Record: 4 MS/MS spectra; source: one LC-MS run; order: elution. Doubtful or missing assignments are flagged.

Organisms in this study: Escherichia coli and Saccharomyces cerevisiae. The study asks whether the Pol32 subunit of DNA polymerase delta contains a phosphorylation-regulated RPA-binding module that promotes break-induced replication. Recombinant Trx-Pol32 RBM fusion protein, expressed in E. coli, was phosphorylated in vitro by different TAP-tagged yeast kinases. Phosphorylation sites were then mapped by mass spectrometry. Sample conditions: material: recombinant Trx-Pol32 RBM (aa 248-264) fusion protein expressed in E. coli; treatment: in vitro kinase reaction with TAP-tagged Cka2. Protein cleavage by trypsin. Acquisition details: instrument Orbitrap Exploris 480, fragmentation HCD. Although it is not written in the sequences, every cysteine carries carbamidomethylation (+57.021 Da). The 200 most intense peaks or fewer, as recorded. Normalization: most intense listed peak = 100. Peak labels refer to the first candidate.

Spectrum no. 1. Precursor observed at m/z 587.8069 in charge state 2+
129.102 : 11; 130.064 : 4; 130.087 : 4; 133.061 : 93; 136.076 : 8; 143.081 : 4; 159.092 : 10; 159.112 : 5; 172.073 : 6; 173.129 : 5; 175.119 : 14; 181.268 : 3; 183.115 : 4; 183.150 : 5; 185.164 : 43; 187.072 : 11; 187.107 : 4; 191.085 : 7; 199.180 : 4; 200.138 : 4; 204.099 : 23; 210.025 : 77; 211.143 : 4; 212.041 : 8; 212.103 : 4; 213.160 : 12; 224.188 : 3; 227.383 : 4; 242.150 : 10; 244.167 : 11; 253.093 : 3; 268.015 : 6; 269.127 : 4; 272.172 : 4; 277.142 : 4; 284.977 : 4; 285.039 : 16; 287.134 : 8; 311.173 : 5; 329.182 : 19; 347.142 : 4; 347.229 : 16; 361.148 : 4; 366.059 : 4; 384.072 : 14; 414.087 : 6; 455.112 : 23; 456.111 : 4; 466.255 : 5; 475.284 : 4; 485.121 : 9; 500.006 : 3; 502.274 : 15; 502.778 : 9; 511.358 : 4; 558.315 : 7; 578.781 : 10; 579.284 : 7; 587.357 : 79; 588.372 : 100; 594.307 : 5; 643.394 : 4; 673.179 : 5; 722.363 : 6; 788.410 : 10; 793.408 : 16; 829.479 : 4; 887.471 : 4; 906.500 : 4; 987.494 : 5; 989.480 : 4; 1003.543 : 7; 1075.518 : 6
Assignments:
172.073 → b2
175.119 → y1
269.127 → b3
272.172 → y2
466.255 → y4
502.274 → y9 2+
502.778 → y9 2+ M+1
594.307 → y5
722.363 → y6
793.408 → y7
906.500 → y8
1003.543 → y9
Top hit: GNPLAQQHGPR
Reliability: probable, 90%
Mods: none
Elemental formula: C49H79N19O15
Theoretical neutral mass: 1173.6003 Da
Protein's organism: Escherichia coli
Specificity: one end was not made by the enzyme

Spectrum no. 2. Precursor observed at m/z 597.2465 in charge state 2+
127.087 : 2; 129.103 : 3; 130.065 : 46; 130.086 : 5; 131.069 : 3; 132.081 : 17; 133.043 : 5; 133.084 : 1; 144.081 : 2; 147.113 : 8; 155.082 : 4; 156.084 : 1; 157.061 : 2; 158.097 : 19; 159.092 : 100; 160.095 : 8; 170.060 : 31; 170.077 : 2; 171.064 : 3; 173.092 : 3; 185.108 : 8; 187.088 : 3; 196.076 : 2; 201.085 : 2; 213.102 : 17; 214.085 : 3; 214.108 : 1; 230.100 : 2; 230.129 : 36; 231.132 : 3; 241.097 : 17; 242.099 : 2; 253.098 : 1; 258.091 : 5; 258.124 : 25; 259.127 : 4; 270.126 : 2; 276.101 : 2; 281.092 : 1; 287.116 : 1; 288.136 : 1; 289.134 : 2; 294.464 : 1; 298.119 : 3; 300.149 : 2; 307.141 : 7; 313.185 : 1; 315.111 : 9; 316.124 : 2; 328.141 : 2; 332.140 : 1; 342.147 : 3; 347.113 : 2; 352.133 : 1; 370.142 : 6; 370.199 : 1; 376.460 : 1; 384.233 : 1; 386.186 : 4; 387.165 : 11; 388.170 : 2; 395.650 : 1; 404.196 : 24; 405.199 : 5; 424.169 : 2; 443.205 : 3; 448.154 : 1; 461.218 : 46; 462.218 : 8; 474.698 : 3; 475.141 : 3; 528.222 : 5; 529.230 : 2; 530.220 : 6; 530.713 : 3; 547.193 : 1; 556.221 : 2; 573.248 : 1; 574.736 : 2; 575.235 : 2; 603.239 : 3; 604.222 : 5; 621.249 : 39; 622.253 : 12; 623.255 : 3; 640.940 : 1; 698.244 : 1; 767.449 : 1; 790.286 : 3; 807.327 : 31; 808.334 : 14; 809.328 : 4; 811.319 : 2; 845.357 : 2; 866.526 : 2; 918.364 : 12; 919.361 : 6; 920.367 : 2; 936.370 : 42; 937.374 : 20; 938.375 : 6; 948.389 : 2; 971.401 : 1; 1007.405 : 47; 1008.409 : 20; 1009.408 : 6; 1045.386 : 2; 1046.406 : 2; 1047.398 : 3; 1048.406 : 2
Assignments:
127.087 → int. GP-CO
129.103 → y1-H2O
130.086 → y1-NH3
133.043 → imm. C(cam)
147.113 → y1
155.082 → int. GP
156.084 → int. GP M+1
159.092 → imm. W
160.095 → imm. W M+1
173.092 → int. AE-CO
201.085 → int. AE
230.129 → a2
231.132 → a2 M+1
258.091 → int. PC
258.124 → b2
259.127 → b2 M+1
289.134 → y2-H2O
307.141 → y2
315.111 → int. CGP
386.186 → y3-H2O
387.165 → b3
388.170 → b3 M+1
395.650 → y6-NH3 2+
404.196 → y3
405.199 → y3 M+1
443.205 → y4-H2O
461.218 → y4
462.218 → y4 M+1
475.141 → int. CGPC
547.193 → int. AEWC
573.248 → b4
604.222 → y5-NH3
621.249 → y5
622.253 → y5 M+1
623.255 → y5 M+2
790.286 → b6
807.327 → y6
808.334 → y6 M+1
918.364 → y7-H2O
919.361 → y7-H2O M+1
920.367 → y7-H2O M+2
936.370 → y7
937.374 → y7 M+1
938.375 → y7 M+2
1007.405 → y8
1008.409 → y8 M+1
1009.408 → y8 M+2
1047.398 → b8
1048.406 → b8 M+1
Top hit: WAEWCGPCK
Reliability: secure, 99%
Mods: only the fixed ones
Elemental formula: C53H72N14O14S2
Theoretical neutral mass: 1192.4794 Da
Protein's organism: Escherichia coli
Specificity: one end was not made by the enzyme

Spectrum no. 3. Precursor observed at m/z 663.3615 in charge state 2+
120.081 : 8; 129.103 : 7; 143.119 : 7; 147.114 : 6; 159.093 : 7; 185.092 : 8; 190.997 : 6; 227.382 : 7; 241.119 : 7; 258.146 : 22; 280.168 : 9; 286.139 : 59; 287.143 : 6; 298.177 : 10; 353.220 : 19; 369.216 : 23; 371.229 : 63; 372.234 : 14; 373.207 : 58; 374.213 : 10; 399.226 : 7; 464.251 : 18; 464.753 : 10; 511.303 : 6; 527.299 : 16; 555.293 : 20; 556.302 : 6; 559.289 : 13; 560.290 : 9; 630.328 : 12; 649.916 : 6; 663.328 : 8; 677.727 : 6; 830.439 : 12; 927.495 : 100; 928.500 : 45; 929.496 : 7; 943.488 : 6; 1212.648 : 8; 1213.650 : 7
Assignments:
129.103 → y1-H2O
147.114 → y1
159.093 → imm. W
185.092 → int. PS
258.146 → a3
280.168 → int. IPS-H2O
286.139 → b3
287.143 → b3 M+1
298.177 → int. IPS
369.216 → int. PSIA
371.229 → a4
372.234 → a4 M+1
373.207 → y3
374.213 → y3 M+1
399.226 → b4
464.251 → y8 2+
464.753 → y8 2+ M+1
555.293 → int. PSIAW
556.302 → int. PSIAW M+1
559.289 → y4
560.290 → y4 M+1
630.328 → y5
830.439 → y7
927.495 → y8
928.500 → y8 M+1
929.496 → y8 M+2
1212.648 → y11
1213.650 → y11 M+1
Top hit: LN[Deamidated]GIPSIAWPEK
Reliability: secure, 98%
Mods: deamidation on N2
Elemental formula: C62H96N14O18
Theoretical neutral mass: 1324.7027 Da
Protein's organism: Escherichia coli

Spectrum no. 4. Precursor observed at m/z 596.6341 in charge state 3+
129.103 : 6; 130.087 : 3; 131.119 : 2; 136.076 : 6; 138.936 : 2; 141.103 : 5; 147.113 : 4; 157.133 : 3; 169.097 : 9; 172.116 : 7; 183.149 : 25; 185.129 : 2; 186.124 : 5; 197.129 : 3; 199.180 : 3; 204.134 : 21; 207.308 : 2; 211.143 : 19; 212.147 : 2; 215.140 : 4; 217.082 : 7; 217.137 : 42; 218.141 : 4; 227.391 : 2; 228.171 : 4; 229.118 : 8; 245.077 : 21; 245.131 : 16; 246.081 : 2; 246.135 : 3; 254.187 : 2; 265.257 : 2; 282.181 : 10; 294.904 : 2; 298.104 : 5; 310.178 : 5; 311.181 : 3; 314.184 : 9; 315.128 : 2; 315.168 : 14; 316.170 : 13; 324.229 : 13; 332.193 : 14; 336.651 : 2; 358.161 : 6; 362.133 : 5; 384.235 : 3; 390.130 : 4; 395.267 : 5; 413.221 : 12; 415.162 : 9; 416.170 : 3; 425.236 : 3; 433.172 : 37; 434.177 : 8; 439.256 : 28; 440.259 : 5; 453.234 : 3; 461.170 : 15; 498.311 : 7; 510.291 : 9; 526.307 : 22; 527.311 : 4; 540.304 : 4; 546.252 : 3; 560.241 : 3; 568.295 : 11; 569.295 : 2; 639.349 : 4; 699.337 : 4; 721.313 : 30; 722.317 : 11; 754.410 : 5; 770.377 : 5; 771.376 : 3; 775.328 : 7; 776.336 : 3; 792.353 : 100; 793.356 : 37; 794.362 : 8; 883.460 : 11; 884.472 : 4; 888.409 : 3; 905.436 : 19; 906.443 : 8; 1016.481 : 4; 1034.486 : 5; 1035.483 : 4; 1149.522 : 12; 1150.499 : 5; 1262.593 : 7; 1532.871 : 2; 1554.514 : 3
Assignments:
129.103 → y1-H2O
130.087 → y1-NH3
136.076 → imm. Y
141.103 → int. AP-CO
147.113 → y1
157.133 → int. IA-CO
169.097 → int. AP
183.149 → int. PI-CO
185.129 → int. IA
186.124 → y2-H2O
204.134 → y2
211.143 → int. PI
212.147 → int. PI M+1
217.082 → int. DE-CO
217.137 → a2
218.141 → a2 M+1
229.118 → int. LD
245.077 → int. DE
245.131 → b2
246.081 → int. DE M+1
246.135 → b2 M+1
282.181 → int. IAP
298.104 → int. AD[Dehydrated]E
314.184 → y3-H2O
315.168 → y3-NH3
324.229 → int. PIL
332.193 → y3
358.161 → int. LDE
390.130 → int. D[Dehydrated]EY
395.267 → int. IAPI
413.221 → b4
439.256 → int. PILD
440.259 → int. PILD M+1
461.170 → int. AD[Dehydrated]EY
498.311 → a5
526.307 → b5
527.311 → b5 M+1
568.295 → int. PILDE
569.295 → int. PILDE M+1
721.313 → y6
722.317 → y6 M+1
754.410 → b7
775.328 → y7-NH3
776.336 → y7-NH3 M+1
792.353 → y7
793.356 → y7 M+1
794.362 → y7 M+2
883.460 → b8
888.409 → y8-NH3
905.436 → y8
906.443 → y8 M+1
1034.486 → y9
1035.483 → y9 M+1
1262.593 → y11
Top hit: MIAPILDEIAD[Dehydrated]EYQGK
Reliability: uncertain, 50%
Could also be: MIAPILDEIADE[Dehydrated]YQGK - uncertain, 40%
Protein's organism: Escherichia coli